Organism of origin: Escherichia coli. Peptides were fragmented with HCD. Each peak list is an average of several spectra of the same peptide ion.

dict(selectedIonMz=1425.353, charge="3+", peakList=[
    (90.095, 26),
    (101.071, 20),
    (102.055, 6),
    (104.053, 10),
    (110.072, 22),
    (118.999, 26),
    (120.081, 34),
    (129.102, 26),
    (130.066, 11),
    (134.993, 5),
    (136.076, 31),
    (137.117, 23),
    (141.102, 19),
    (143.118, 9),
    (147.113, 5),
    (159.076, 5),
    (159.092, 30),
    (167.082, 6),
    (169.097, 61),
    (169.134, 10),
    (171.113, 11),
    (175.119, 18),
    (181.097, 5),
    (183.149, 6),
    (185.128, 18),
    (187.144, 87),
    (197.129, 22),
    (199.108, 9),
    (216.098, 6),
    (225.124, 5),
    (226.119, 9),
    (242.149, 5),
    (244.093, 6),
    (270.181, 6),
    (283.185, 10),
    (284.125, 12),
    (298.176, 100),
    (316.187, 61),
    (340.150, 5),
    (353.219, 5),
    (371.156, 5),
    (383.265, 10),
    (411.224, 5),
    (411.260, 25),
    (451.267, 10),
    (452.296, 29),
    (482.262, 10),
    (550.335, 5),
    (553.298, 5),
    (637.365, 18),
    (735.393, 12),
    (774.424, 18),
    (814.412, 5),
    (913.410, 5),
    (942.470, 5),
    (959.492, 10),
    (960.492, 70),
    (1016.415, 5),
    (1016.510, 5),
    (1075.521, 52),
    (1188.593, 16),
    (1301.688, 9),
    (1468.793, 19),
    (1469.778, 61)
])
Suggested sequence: TLTIPCKSDPDLC(+57.02)MQLDAWDAETSIPALLN(+0.98)GEHSVLYR
Estimated confidence: good
Modified residues: carbamidomethylation on C13 and deamidation on N30; Formula: C186H293N47O62S3; Share of listed intensity explained: 68%; From protein: Uncharacterized protein YebV (yebV, P64503); Protein's organism: Escherichia coli
Fragment assignments: 101.071 immonium Q; 102.055 immonium E; 104.053 immonium M; 110.072 immonium H; 136.076 immonium Y; 141.102 internal PA-CO; 159.092 immonium W; 169.097 internal PA; 175.119 y1; 185.128 internal AL; 187.144 a2; 197.129 b2-H2O; 242.149 internal QL; 298.176 b3-H2O; 316.187 b3; 411.260 b4-H2O; 451.267 y3; 550.335 y4; 637.365 y5; 735.393 y13^2; 774.424 y6; 942.470 b9-NH3; 959.492 b9; 960.492 y8; 1075.521 y9; 1188.593 y10; 1301.688 y11; 1469.778 y13